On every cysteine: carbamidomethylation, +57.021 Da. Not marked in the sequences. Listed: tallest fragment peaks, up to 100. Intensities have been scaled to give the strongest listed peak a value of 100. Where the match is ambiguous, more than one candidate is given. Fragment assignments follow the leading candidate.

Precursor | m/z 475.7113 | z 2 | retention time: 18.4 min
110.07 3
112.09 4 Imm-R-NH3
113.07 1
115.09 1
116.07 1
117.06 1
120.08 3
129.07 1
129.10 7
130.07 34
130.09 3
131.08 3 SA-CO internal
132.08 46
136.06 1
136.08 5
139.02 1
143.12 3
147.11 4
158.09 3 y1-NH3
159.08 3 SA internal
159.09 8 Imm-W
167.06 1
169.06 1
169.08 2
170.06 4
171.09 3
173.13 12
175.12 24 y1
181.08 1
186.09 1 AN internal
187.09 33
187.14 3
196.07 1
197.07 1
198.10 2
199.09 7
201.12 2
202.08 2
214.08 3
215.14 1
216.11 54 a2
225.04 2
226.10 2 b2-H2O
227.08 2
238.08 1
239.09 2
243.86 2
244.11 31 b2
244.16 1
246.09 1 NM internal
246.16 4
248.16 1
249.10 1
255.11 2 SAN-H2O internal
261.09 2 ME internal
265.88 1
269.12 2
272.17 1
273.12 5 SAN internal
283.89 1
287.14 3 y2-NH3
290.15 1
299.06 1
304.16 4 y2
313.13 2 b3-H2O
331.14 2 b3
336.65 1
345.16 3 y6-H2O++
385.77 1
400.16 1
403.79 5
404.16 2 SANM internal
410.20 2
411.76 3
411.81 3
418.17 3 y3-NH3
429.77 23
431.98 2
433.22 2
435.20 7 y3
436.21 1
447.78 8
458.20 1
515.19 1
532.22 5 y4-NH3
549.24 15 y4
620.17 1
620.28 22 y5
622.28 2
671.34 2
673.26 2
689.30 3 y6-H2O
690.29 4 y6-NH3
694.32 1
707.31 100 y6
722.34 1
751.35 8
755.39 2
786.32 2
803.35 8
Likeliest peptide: GWSANMER (0.99)
Chemical formula: C39H59N13O13S | Calculated mass: 949.4076 Da | Precursor error: +0.5 ppm | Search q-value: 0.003 | Peptide ends: one end was not made by the enzyme

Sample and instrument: Proteins were proteolysed with trypsin. Instrument: Q Exactive, HCD.